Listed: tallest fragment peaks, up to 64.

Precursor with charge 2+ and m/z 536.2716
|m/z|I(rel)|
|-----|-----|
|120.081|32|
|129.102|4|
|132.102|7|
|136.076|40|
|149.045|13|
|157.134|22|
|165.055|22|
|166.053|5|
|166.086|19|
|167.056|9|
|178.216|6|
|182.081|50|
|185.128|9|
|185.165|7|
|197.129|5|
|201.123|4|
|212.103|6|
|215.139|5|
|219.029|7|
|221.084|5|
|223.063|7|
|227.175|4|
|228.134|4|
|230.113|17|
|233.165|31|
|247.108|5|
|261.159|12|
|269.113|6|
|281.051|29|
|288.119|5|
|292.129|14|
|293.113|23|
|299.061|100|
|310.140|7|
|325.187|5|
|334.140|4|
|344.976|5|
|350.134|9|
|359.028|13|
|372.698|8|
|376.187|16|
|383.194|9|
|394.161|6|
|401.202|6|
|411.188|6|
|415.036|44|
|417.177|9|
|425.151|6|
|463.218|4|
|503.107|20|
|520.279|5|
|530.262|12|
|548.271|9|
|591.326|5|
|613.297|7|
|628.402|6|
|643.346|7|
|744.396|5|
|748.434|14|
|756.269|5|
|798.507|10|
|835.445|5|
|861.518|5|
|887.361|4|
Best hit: LFDATLTQY
Conf.: very strong, 99%
Modified residues: none
Monoisotopic mass: 1070.5284 Da
Precursor error: +0.2 ppm
Bonds covered: 6 of 8
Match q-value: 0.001
Taxon: Homo sapiens
Precursor neutral mass: 1070.529 Da
Order taken from the database: L1-F2, A4-T5
Matched peaks:
* 120.081 = imm. F
* 136.076 = imm. Y
* 182.081 = y1
* 233.165 = a2
* 261.159 = b2
* 288.119 = internal DAT
* 292.129 = y2-18
* 293.113 = y2-17
* 310.140 = y2
* 334.140 = internal FDA
* 376.187 = b3
* 394.161 = y3-17
* 401.202 = internal DATL
* 411.188 = y3
* 520.279 = a5
* 530.262 = b5-18
* 548.271 = b5
* 643.346 = b6-18
* 744.396 = b7-18

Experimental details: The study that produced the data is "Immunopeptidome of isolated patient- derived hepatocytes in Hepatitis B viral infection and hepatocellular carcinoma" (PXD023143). Taxonomy: Homo sapiens. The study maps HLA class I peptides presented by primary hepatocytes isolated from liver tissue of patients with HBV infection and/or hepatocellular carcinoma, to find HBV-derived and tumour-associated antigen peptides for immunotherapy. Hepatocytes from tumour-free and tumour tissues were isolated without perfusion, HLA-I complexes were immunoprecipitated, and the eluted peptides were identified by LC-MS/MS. Sample details: extract: HLA-I bound peptides (immunoprecipitation). Note that the peptides were measured with no protease digestion. MS2 spectra: HCD, acquired on Orbitrap Fusion Lumos.